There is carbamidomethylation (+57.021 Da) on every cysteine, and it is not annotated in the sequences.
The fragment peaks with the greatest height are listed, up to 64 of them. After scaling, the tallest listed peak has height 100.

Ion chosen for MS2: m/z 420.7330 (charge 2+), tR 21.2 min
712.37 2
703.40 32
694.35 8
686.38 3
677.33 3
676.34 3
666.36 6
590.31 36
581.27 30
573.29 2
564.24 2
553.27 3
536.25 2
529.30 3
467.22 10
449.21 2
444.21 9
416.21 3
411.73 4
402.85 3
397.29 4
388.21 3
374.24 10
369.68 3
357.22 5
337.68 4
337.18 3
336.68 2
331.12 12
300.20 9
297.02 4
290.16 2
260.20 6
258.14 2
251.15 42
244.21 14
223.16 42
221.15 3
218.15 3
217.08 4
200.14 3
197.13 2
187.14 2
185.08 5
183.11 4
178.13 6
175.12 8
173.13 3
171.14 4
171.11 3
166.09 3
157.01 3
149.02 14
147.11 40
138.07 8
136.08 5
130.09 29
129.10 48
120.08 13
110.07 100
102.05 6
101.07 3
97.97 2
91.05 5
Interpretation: HLSENLK (99%)
Modifications: none | Monoisotopic mass: 839.4501 Da | Backbone bonds with an ion: 5 of 6 | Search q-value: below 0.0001
Fragment ions:
* 147.11 = y1
* 260.20 = y2
* 374.24 = y3
* 590.31 = y5
* 703.40 = y6
* 251.15 = b2
* 467.22 = b4
* 581.27 = b5
* 694.35 = b6
* 129.10 = y1-18
* 130.09 = y1-17
* 573.29 = y5-17
* 686.38 = y6-17
* 449.21 = b4-18
* 564.24 = b5-17
* 676.34 = b6-18
* 677.33 = b6-17
* 223.16 = a2
* 553.27 = a5
* 666.36 = a6
* 411.73 = precursor-18(2+)
* 217.08 = internal-SE
* 331.12 = internal-SEN
* 444.21 = internal-LSEN
* 102.05 = Imm-E
* 110.07 = Imm-H

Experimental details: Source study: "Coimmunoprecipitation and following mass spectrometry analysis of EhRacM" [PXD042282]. The biological material was derived from Entamoeba histolytica HM-1:IMSS. The sample: strain: HM-1:IMSS; material: trophozoites; genotype: HA-EhRacM overexpression; treatment: DSP crosslinking; medium: BIS medium; extract: anti-HA co-immunoprecipitation eluate. Proteins were proteolysed with trypsin. The data come from Orbitrap Fusion Lumos.